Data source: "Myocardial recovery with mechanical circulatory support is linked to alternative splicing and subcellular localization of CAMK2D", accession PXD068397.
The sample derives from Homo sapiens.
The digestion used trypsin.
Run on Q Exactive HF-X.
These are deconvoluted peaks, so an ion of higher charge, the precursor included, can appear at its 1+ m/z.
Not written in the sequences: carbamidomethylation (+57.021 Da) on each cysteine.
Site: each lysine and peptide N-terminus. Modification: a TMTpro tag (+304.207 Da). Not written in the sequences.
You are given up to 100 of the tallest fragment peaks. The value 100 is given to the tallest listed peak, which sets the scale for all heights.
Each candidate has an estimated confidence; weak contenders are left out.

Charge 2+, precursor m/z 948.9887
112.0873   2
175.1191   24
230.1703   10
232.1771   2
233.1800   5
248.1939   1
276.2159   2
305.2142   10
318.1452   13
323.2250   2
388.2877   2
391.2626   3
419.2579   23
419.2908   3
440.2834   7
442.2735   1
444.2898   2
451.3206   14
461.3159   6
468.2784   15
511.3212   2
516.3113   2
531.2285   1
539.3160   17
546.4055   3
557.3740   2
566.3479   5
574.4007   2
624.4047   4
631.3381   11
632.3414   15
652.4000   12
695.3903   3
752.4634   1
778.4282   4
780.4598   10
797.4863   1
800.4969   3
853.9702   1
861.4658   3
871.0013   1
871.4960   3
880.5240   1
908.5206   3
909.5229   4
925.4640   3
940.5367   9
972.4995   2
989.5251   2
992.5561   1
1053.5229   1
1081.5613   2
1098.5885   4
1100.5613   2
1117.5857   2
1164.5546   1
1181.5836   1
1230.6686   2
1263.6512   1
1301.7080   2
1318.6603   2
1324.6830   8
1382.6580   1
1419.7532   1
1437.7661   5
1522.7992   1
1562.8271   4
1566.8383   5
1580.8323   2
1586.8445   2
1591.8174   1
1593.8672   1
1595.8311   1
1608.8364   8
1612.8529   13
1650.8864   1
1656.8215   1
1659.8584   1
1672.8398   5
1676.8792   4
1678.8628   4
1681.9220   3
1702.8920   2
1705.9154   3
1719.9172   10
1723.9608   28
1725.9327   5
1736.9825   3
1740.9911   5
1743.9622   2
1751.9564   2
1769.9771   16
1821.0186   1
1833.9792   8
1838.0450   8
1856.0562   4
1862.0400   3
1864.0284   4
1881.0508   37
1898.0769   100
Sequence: YAIQQM(ox)M(ox)EDK (fairly confident)
Formula: C69[13C]14H135N15[15N]4O26S2
Error: +0.5 ppm
Backbone bonds with an ion: 8 of 9
Stretches of unproven order: none
Peak assignments:
- whole tag, 305.2142
- a1, 440.2834
- y1, 451.3206
- b1, 468.2784
- a2, 511.3212
- b2, 539.3160
- y2, 566.3479
- a3, 624.4047
- b3, 652.4000
- y3, 695.3903
- a4, 752.4634
- y4-CH4SO, 778.4282
- b4, 780.4598
- a5, 880.5240
- b5, 908.5206
- y5-CH4SO, 925.4640
- y6-CH4SO, 1053.5229
- y7-CH4SO, 1181.5836
- b9-CH4SO, 1382.6580